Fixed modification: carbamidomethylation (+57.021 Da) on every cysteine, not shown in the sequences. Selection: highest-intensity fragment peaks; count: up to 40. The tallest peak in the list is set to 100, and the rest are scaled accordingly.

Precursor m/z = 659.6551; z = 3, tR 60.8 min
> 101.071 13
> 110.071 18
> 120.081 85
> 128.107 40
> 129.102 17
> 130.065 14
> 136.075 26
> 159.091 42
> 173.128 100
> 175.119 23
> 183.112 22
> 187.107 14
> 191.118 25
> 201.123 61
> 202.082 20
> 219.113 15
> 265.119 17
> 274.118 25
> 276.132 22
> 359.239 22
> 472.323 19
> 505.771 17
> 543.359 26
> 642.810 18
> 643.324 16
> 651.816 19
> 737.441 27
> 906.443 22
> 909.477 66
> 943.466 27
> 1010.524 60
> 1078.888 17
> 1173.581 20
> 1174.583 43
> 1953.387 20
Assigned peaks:
- y1, 175.119
- y3, 359.239
- y4, 472.323
- y5, 543.359
- y7, 737.441
- y10++, 505.771
- b2, 201.123
- b2-H2O, 183.112
- a2, 173.128
- internal SN, 202.082
- internal YT, 265.119
- internal SW, 274.118
- immonium H, 110.071
- immonium Y, 136.075
- immonium W, 159.091
What it could be:
1) VTSNSWEYTGDGHALALR | 99%
Molecular formula: C86H129N25O29 | Monoisotopic mass: 1975.9388 Da | Error: +2.4 ppm | Matched intensity: 45% | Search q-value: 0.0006

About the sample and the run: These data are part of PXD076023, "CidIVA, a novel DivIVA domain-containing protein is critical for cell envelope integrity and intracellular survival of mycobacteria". The sample: organism: Mycobacterium smegmatis; material: cell lysate immunoprecipitate; treatment: anti-FLAG pull-down; time: 12 h growth. Protease for the digest: trypsin. These are HCD spectra acquired on orbitrap.